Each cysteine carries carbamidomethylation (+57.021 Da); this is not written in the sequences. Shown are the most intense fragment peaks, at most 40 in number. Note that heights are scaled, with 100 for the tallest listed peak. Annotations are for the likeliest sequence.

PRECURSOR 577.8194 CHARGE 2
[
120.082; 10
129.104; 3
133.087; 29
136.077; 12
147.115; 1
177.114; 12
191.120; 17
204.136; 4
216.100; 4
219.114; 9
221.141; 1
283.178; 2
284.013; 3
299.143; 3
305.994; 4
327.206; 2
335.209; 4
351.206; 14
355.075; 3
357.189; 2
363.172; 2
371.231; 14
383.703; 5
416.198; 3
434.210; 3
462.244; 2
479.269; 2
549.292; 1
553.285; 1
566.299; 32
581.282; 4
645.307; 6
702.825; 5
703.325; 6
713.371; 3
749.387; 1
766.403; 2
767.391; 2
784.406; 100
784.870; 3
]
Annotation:
y7 784.406
y5 566.299
int AF-CO 191.120
y3 351.206
b3 371.231
F immonium 120.082
int AF 219.114
y7-H2O^2 383.703
y2 204.136
int SQ 216.100
y6 713.371
int AFSQ 434.210
y1-H2O 129.104
int FSQ 363.172
y4-NH3 462.244
y7-H2O 766.403
y4 479.269
y6^2 357.189
y1 147.115
Sequence: LEKAFSQFGK (prob. 99%)
Mods: none
Formula: C54H83N13O15
Calculated monoisotopic mass: 1153.6132 Da
Error: +9.6 ppm
Explained intensity: 68%
Source protein: Heterogeneous nuclear ribonucleoprotein Q (SYNCRIP, O60506)
Protein's organism: Homo sapiens
Observed mass: 1153.624 Da

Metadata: Species of origin: Homo sapiens. Ion dissociation was performed by HCD.